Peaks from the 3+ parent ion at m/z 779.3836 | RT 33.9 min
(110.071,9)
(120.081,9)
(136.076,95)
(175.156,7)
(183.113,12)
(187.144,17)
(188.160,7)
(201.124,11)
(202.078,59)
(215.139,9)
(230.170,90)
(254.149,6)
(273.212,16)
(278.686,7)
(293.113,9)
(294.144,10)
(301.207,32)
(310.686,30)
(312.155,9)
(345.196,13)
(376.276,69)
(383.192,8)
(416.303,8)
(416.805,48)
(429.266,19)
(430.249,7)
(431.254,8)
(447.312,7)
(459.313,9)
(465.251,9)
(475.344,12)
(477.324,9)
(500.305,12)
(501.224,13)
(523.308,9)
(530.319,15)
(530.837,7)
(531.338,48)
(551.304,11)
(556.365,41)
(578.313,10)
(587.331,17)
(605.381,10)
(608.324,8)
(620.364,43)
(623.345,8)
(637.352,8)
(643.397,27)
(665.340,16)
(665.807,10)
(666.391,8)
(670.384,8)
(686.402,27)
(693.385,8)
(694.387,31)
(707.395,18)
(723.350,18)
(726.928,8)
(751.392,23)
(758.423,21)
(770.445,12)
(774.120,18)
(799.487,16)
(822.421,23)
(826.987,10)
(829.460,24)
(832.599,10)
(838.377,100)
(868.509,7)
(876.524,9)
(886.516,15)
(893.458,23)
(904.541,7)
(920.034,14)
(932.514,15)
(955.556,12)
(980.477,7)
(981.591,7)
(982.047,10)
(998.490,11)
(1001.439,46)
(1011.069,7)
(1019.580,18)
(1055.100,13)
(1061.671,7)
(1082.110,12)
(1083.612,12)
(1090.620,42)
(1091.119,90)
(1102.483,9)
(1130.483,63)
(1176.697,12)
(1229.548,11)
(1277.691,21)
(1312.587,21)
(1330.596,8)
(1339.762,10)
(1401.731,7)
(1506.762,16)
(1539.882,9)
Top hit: [+229.1629]-SSFGDDYEVTIADSPM[+15.9949]K[+229.1629] - very strong, 99%
Modifications: a TMT 6/10/11-plex tag on the N-terminus, oxidation on M16 and a TMT 6/10/11-plex tag on K17; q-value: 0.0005; Residues whose order the peaks leave open: S1-F3
Assigned peaks:
376.276 → y1
523.308 → y2
620.364 → y3
310.686 → y3(2+)
707.395 → y4
822.421 → y5
893.458 → y6
551.304 → b3
608.324 → b4
723.350 → b5
838.377 → b6
1001.439 → b7
1130.483 → b8
1229.548 → b9
1330.596 → b10
459.313 → y2-64
556.365 → y3-64
278.686 → y3-64(2+)
643.397 → y4-64
345.196 → y4-18(2+)
758.423 → y5-64
829.460 → y6-64
1312.587 → b10-18
1102.483 → a8
120.081 → imm. F
136.076 → imm. Y
230.170 → intact tag
Another precursor seems to contribute: [+229.1629]-AQASVLSLYDNDK[+229.1629]VK[+229.1629], charge 3, m/z 780.12; its peaks: b2 429.266, y2 475.344, b3 500.305, b4 587.331, b5 686.402, b6 799.487, y3 832.599, b7 886.516, y5 1061.671, y6 1176.697, b10 1277.691, y7 1339.762, b12 1506.762, y9 1539.882

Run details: Organism of origin: Chryseobacterium sp. P567. Sample details: strain: WX1; material: cells; time: 24 h; medium: doxycycline degradation medium. Enzyme: trypsin. Precursors were fragmented using HCD; instrument: Orbitrap Exploris 480.